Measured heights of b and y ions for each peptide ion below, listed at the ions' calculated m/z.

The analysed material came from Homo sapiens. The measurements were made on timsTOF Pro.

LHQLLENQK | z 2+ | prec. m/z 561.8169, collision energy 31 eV
251.150 77 b(2)
379.209 100 b(3)
492.293 61 b(4)
605.377 58 b(5)
631.341 65 y(5)
744.425 19 y(6)
848.462 36 b(7)
872.484 72 y(7)

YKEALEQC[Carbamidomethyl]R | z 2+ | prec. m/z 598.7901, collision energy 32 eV
421.208 59 b(3)
492.245 55 b(4)
592.251 46 y(4)
705.335 61 y(5)
776.372 36 y(6)
905.415 100 y(7)
1022.461 30 b(8)

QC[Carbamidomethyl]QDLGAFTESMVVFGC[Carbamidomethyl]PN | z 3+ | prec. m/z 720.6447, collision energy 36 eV
230.114 63 y(2)
390.144 69 y(3)
447.166 76 y(4)
532.182 68 b(4)
594.234 71 y(5)
645.266 33 b(5)
693.302 73 y(6)
702.288 47 b(6)
773.325 100 b(7)
792.371 47 y(7)
920.393 47 b(8)
923.411 43 y(8)
1021.441 58 b(9)
1150.483 51 b(10)
1237.515 25 b(11)

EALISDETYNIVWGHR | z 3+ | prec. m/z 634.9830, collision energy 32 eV
312.178 67 y(2)
369.199 59 y(3)
555.279 87 y(4)
654.347 18 y(5)
758.357 100 b(7)
767.431 23 y(6)
881.474 43 y(7)
1044.537 14 y(8)
1136.511 36 b(10)
1145.585 14 y(9)
1476.687 33 y(12)

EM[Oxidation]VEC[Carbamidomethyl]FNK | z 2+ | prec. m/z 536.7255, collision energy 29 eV
261.156 100 y(2)
408.224 48 y(3)
505.196 36 b(4)
568.255 43 y(4)
697.297 45 y(5)
796.366 59 y(6)
943.401 46 y(7)

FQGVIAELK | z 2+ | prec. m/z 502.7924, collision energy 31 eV
260.197 96 y(2)
276.134 71 b(2)
389.239 42 y(3)
460.277 52 y(4)
573.361 40 y(5)
616.345 36 b(6)
729.451 100 y(7)
857.509 42 y(8)

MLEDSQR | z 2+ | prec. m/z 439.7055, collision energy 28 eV
303.178 58 y(2)
390.210 100 y(3)
489.201 57 b(4)
505.237 35 y(4)
634.279 87 y(5)
747.363 71 y(6)